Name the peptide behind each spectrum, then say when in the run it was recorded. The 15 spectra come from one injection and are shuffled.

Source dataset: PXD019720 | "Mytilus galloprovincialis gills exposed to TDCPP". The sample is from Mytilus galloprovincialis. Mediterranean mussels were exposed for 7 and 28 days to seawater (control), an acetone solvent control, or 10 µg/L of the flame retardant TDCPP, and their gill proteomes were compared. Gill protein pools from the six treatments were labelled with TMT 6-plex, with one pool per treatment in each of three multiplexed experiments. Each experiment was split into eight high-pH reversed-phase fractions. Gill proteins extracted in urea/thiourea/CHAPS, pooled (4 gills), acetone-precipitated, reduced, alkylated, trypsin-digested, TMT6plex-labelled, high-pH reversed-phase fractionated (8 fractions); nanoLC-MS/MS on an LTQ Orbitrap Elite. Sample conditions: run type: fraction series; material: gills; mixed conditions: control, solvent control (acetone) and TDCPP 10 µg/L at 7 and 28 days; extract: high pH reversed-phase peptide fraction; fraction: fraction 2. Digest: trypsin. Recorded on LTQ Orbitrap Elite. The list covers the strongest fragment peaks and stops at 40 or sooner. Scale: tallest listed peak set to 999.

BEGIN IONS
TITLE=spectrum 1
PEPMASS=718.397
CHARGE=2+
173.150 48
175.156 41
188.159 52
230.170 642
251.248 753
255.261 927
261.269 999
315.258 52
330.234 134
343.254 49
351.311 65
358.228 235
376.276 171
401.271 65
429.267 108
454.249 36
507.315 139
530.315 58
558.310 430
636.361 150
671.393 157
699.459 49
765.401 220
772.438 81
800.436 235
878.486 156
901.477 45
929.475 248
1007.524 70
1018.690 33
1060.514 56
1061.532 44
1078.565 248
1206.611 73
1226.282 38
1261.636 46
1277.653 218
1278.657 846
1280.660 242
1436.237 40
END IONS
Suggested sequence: (tmt)-QAEIEEMK(tmt)
Confidence in the match: 99%
Peak identities:
230.170,whole tag
330.234,a1
358.228,b1
376.276,y1
401.271,a2
429.267,b2
507.315,y2
530.315,a3
558.310,b3
636.361,y3
671.393,b4
765.401,y4
772.438,a5
800.436,b5
878.486,y5
901.477,a6
929.475,b6
1007.524,y6
1060.514,b7
1061.532,y7-NH3
1078.565,y7
Retention time: 93.3 min

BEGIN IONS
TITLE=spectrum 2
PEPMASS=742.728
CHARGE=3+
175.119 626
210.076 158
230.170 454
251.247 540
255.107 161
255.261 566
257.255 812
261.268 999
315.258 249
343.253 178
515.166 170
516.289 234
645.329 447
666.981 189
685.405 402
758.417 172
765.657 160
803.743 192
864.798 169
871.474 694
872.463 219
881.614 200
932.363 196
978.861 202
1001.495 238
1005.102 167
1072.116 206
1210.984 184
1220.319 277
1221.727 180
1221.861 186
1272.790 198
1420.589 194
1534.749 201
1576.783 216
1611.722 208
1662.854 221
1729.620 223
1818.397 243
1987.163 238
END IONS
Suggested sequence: (tmt)-ILNDGEPTRENIEAGVNR
Confidence in the match: 99%
Peak identities:
175.119,y1
230.170,whole tag
315.258,a1
343.253,b1
516.289,y5
645.329,y6
685.405,b4
758.417,y7
871.474,b6
872.463,y8
1001.495,y9
Retention time: 98.8 min

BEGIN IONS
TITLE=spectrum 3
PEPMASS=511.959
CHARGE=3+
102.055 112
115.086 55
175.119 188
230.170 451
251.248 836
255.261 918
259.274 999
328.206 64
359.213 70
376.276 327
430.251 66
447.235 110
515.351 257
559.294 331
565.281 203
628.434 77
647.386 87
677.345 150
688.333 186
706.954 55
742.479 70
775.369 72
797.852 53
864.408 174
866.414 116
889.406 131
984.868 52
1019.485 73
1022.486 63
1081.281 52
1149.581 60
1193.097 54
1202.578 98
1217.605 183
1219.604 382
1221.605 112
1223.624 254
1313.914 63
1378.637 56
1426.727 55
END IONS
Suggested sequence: (tmt)-EAEESNLRK(tmt)
Confidence in the match: 99%
Peak identities:
102.055,Imm-E
230.170,whole tag
359.213,b1
376.276,y1
430.251,b2
515.351,y2-NH3
559.294,b3
628.434,y3-NH3
688.333,b4
742.479,y4-NH3
775.369,b5
889.406,b6
Retention time: 49.1 min

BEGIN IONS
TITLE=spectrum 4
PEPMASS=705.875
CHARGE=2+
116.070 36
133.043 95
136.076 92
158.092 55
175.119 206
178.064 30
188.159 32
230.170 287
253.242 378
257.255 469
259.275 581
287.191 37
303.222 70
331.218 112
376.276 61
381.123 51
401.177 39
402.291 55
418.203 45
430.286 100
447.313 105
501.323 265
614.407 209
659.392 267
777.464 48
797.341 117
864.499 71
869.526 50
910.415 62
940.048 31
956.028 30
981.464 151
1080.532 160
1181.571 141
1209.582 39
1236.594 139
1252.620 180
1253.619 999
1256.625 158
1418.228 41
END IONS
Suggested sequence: (tmt)-TVAIYSEQDR
Confidence in the match: 99%
Peak identities:
136.076,Imm-Y
158.092,y1-NH3
175.119,y1
230.170,whole tag
303.222,a1
331.218,b1
401.177,y3-NH3
402.291,a2
418.203,y3
430.286,b2
501.323,b3
614.407,b4
777.464,b5
797.341,y6
864.499,b6
981.464,y8
1080.532,y9
Retention time: 81.4 min

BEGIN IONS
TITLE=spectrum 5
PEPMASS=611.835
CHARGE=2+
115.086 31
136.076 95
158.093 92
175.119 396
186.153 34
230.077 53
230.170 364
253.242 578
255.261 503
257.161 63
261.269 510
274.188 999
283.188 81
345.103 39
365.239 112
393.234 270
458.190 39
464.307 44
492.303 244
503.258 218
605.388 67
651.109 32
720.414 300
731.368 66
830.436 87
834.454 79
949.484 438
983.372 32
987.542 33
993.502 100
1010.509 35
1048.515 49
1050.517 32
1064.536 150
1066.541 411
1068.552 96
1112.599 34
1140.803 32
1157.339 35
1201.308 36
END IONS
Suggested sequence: (tmt)-YVLDNDVR
Confidence in the match: 99%
Peak identities:
136.076,Imm-Y
158.093,y1-NH3
175.119,y1
230.077,internal DN
230.170,whole tag
257.161,y2-NH3
274.188,y2
345.103,internal DND
365.239,a1
393.234,b1
458.190,internal LDND
464.307,a2
492.303,b2
503.258,y4
605.388,b3
720.414,b4
731.368,y6
830.436,y7
834.454,b5
949.484,b6
Retention time: 91.2 min

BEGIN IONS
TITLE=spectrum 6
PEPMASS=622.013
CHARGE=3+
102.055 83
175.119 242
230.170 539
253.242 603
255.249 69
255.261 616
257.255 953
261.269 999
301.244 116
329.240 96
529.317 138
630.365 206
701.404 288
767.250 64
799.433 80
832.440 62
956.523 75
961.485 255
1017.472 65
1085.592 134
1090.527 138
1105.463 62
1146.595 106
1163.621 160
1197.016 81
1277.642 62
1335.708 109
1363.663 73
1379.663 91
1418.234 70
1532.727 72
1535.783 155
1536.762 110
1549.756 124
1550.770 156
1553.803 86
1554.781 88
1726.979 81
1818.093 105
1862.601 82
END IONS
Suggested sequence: (tmt)-VAETAMEEEIK(tmt)R
Confidence in the match: 99%
Peak identities:
102.055,Imm-E
175.119,y1
230.170,whole tag
301.244,a1
329.240,b1
529.317,b3
630.365,b4
701.404,b5
832.440,b6
961.485,b7
1090.527,b8
1146.595,y7-NH3
1163.621,y7
1335.708,y9
1535.783,y11
Retention time: 103.4 min

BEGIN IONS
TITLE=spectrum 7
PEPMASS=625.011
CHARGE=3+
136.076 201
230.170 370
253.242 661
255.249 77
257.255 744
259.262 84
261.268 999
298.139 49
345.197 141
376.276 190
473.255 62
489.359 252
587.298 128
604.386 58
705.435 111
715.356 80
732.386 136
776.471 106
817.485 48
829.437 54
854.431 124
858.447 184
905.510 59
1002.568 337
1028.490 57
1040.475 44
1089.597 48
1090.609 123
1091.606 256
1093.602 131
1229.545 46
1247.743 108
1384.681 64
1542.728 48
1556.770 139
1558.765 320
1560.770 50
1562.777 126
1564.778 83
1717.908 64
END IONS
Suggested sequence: (tmt)-DQNQRPEATDIK(tmt)
Confidence in the match: 99%
Peak identities:
230.170,whole tag
298.139,internal PEA
345.197,b1
376.276,y1
473.255,b2
489.359,y2
587.298,b3
604.386,y3
705.435,y4
715.356,b4
776.471,y5
854.431,b5-NH3
905.510,y6
1002.568,y7
Retention time: 57.4 min

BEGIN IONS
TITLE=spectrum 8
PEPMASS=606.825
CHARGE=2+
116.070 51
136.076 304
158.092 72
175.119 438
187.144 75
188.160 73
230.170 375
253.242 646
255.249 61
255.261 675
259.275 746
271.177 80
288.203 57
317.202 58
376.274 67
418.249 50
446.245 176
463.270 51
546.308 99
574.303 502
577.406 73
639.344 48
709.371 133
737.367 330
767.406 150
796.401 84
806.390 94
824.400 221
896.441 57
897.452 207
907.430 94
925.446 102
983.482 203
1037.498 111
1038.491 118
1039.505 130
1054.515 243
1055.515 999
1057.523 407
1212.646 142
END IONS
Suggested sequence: (tmt)-SEQYSTLR
Confidence in the match: 99%
Peak identities:
136.076,Imm-Y
158.092,y1-NH3
175.119,y1
230.170,whole tag
271.177,y2-NH3
288.203,y2
317.202,b1
418.249,a2
446.245,b2
546.308,a3
574.303,b3
639.344,y5
709.371,a4
737.367,b4
767.406,y6
796.401,a5
806.390,b5-H2O
824.400,b5
896.441,y7
897.452,a6
907.430,b6-H2O
925.446,b6
1212.646,p
Retention time: 55.2 min

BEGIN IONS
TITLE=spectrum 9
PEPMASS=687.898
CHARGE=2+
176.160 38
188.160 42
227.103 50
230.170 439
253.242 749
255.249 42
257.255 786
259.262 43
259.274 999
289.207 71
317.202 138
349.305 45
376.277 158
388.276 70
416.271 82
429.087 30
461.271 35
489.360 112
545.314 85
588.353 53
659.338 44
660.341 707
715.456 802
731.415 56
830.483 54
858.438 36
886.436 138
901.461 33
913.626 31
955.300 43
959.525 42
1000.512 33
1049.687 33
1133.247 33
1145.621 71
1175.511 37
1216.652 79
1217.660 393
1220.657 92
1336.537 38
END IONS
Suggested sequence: (tmt)-SVEDPELK(tmt)
Confidence in the match: 99%
Peak identities:
230.170,whole tag
289.207,a1
317.202,b1
376.277,y1
388.276,a2
416.271,b2
489.360,y2
545.314,b3
660.341,b4
715.456,y4
830.483,y5
858.438,a6
886.436,b6
959.525,y6
Retention time: 90.6 min

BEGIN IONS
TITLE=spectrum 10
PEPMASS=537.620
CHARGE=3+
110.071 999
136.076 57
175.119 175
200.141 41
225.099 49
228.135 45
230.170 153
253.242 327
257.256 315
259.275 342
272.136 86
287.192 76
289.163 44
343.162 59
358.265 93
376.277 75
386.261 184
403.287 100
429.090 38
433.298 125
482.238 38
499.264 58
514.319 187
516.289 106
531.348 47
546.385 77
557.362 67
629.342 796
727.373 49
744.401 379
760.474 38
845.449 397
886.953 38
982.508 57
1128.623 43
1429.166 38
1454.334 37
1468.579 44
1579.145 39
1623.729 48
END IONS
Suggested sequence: (tmt)-GVQDHTDLNINR
Confidence in the match: 99%
Peak identities:
110.071,Imm-H
175.119,y1
200.141,internal VQ-CO
228.135,internal VQ
230.170,whole tag
272.136,y2-NH3
287.192,b1
289.163,y2
343.162,internal VQD
358.265,a2
386.261,b2
499.264,y4-NH3
514.319,b3
516.289,y4
629.342,b4
727.373,y6-NH3
744.401,y6
845.449,y7
982.508,y8
Retention time: 63.3 min

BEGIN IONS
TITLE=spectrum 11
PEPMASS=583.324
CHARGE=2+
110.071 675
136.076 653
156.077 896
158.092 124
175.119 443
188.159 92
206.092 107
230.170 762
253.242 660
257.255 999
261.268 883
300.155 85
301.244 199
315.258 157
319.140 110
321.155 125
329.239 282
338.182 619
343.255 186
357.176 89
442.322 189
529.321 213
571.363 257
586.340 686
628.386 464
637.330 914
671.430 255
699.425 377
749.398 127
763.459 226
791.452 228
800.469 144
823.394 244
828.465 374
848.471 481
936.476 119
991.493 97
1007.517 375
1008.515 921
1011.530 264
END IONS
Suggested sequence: (tmt)-LADGIEYR
Confidence in the match: 99%
Peak identities:
136.076,Imm-Y
158.092,y1-NH3
175.119,y1
230.170,whole tag
300.155,internal GIE
315.258,a1
321.155,y2-NH3
338.182,y2
343.255,b1
357.176,internal ADGI
529.321,b3
586.340,b4
637.330,y5
671.430,a5
699.425,b5
800.469,a6
823.394,y7
828.465,b6
Probably co-isolated: (tmt)-VIEGYGYH, 2+, precursor 583.81. Ions: y1 156.077, y2 319.140, b2 442.322, b3 571.363, b4 628.386, b5 791.452, b6 848.471, b7 1011.530
Retention time: 98.5 min

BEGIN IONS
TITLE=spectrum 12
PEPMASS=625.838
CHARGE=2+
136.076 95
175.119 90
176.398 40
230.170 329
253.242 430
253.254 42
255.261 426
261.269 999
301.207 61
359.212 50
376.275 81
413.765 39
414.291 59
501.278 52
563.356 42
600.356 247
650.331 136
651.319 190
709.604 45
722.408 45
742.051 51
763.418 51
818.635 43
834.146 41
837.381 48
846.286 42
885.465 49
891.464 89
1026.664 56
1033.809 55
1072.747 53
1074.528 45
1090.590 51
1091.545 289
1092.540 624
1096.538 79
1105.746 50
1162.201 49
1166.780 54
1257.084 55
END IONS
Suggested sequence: (tmt)-AIADYQANR
Confidence in the match: 99%
Peak identities:
136.076,Imm-Y
175.119,y1
230.170,whole tag
301.207,b1
414.291,b2
600.356,b4
651.319,y5
763.418,b5
837.381,y7
Retention time: 65.0 min

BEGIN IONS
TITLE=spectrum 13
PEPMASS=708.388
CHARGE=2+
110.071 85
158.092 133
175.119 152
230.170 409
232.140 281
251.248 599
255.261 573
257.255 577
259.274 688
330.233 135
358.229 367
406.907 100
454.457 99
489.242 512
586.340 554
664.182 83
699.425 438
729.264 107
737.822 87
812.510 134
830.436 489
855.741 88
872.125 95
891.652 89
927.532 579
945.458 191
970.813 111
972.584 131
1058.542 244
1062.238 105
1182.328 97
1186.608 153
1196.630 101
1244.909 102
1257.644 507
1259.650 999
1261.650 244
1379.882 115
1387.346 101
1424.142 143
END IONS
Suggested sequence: (tmt)-QLDLLDQEGR
Confidence in the match: 99%
Peak identities:
158.092,y1-NH3
175.119,y1
230.170,whole tag
232.140,y2
330.233,a1
358.229,b1
489.242,y4
586.340,b3
699.425,b4
812.510,b5
830.436,y7
927.532,b6
945.458,y8
1058.542,y9
Retention time: 120.7 min

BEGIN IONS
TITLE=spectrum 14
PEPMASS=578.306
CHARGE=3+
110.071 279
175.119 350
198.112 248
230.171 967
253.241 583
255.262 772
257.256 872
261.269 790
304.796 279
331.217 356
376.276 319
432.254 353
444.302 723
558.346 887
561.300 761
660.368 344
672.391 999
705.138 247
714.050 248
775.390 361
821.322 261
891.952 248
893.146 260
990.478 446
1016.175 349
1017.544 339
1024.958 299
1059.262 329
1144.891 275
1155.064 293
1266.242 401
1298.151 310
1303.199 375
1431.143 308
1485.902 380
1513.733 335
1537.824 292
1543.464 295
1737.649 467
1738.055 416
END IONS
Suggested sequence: (tmt)-TLNNANTDVEVTGR
Confidence in the match: 99%
Peak identities:
175.119,y1
230.171,whole tag
331.217,b1
432.254,y4
444.302,b2
558.346,b3
561.300,y5
660.368,y6
672.391,b4
775.390,y7
990.478,y9
Retention time: 81.3 min

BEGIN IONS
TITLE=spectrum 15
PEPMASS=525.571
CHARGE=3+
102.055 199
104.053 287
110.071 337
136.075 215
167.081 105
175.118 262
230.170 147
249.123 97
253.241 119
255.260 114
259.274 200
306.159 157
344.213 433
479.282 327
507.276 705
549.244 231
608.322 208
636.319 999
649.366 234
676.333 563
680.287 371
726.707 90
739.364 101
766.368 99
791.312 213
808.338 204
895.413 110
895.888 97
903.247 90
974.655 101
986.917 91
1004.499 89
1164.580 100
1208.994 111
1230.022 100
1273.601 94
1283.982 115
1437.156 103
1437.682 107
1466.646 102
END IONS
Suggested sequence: (tmt)-NYEMQMNEMR
Confidence in the match: 99%
Peak identities:
102.055,Imm-E
104.053,Imm-M
136.075,Imm-Y
175.118,y1
230.170,whole tag
306.159,y2
344.213,b1
479.282,a2
507.276,b2
549.244,y4
608.322,a3
636.319,b3
680.287,y5
791.312,y6-NH3
808.338,y6
895.413,b5
Retention time: 97.7 min